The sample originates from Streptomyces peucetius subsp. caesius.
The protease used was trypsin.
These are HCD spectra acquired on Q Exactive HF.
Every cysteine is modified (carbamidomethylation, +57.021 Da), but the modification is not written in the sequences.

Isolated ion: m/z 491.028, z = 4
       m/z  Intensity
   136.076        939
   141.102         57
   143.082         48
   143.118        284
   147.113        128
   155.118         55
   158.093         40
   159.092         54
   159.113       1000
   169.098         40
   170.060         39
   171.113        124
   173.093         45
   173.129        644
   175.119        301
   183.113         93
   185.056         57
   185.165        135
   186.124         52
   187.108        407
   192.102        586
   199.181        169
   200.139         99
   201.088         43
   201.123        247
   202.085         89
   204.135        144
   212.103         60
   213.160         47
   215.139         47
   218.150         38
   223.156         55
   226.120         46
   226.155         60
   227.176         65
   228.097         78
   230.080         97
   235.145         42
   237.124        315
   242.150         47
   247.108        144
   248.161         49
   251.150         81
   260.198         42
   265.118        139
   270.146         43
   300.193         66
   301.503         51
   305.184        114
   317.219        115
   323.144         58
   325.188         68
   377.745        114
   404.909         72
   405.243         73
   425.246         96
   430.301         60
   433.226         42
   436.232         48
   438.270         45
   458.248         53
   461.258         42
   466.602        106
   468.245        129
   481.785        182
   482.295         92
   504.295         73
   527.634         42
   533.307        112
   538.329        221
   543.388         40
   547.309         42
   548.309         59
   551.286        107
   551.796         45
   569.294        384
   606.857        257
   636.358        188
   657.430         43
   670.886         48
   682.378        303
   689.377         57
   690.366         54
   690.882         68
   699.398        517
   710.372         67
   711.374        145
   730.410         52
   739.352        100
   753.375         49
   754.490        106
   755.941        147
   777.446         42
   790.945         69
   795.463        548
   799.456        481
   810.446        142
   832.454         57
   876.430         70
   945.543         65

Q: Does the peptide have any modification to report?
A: No, there is none to report.

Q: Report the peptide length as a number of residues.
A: The peptide is 17 residues long.

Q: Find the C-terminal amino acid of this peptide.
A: R = arginine.

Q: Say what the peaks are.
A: 136.08 -> Y immonium | 158.09 -> y1-NH3 | 175.12 -> y1 | 237.12 -> a2 | 247.11 -> b2-H2O | 265.12 -> b2 | 300.19 -> int. VSI | 323.14 -> int. GQH | 404.91 -> y10+++ | 405.24 -> y10+++ isotope | 425.25 -> y7++ | 436.23 -> int. IGQH | 466.60 -> y12+++ | 481.79 -> y8++ | 504.30 -> y13+++ | 533.31 -> y14+++ | 538.33 -> y9++ | 606.86 -> y10++ | 636.36 -> y5 | 670.89 -> y11++ | 690.88 -> y12-NH3++ | 699.40 -> y12++ | 755.94 -> y13++ | 790.95 -> y14-NH3++ | 799.46 -> y14++ | 832.45 -> y7-NH3 | 945.54 -> y8-NH3

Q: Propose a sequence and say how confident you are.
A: YTVSIGQHLLGRPHQVR (secure, 99%)

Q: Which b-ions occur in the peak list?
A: b2.

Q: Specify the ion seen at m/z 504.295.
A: m/z 504.295 = y13+++; the last 13 residues (IGQHLLGRPHQVR), charge 3+.

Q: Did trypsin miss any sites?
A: Zero.